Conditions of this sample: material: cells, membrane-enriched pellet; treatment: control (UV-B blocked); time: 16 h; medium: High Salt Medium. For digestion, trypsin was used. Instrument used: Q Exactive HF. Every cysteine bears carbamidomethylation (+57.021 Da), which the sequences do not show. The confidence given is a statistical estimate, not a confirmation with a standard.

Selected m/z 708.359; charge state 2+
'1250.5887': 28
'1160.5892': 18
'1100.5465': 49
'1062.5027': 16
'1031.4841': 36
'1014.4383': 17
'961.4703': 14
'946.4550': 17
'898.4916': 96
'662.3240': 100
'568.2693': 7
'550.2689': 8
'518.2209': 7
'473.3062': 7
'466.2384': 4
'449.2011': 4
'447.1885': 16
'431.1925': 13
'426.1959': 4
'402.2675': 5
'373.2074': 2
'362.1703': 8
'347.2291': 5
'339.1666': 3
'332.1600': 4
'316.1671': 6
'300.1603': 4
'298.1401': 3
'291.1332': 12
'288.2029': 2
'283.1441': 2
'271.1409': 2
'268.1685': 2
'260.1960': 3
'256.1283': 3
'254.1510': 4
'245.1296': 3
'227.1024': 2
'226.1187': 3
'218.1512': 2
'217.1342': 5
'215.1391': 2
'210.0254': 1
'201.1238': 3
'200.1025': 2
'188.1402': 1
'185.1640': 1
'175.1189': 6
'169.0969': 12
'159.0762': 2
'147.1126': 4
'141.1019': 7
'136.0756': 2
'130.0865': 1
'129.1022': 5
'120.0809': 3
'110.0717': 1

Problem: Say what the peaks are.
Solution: 147.1126: y1 +K | 218.1512: y2 +A | 402.2675: y4 +AL | 473.3062: y5 +A | 898.4916: y9 | 1100.5465: y11 +SD | 169.0969: b2 +AP | 316.1671: b3 +F | 518.2209: b5 +SD | 1014.4383: b10 | 129.1022: y1-H2O | 130.0865: y1-NH3 | 201.1238: y2-NH3 | 141.1019: a2 | 271.1409: int. AQA | 298.1401: int. PEA | 332.1600: int. PFS | 426.1959: int. PEAQ | 447.1885: int. PFSD | 568.2693: int. PEAQAA | 120.0809: imm. F

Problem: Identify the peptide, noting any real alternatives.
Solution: {"APFSDPEAQAALAK": "confident"}

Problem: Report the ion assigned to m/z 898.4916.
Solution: Ion: y9. m/z: 898.4916. Corresponds to the last 9 residues (PEAQAALAK), charge 1+.

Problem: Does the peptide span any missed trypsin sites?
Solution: Count: 0.

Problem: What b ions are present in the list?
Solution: b2, b3, b5 and b10.